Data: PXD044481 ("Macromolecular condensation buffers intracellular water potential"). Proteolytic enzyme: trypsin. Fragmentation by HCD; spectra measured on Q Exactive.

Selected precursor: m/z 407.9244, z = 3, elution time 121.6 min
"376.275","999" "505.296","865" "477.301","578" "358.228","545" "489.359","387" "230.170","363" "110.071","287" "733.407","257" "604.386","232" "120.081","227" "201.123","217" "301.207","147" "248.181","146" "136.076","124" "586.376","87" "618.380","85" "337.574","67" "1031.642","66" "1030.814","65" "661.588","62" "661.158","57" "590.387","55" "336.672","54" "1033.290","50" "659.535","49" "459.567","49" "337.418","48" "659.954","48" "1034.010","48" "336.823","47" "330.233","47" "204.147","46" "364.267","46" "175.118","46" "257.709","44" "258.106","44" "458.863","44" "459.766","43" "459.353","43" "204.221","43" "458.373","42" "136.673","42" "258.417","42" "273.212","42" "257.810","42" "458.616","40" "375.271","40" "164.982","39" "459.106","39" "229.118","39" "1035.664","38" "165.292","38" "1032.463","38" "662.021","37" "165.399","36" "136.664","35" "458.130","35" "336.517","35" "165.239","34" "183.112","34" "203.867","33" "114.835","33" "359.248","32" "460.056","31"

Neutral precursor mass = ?
1220.751 Da, i.e. (m/z − 1.00728) × 3.

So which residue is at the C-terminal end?
It is lysine (K).

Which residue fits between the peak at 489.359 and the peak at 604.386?
The gap comes to 115.027. The residue that fits is aspartate (D), residue mass 115.027.

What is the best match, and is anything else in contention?
(tmt)-AGFLDLK(tmt)
Certainty: near certain, 99%

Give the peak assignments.
376.275: y1; 489.359: y2; 604.386: y3; 301.207: b1; 358.228: b2; 505.296: b3; 618.380: b4; 733.407: b5; 359.248: y1-NH3; 586.376: y3-H2O; 273.212: a1; 330.233: a2; 477.301: a3; 590.387: a4; 201.123: int(LD-CO); 229.118: int(LD); 120.081: imm. F; 230.170: intact tag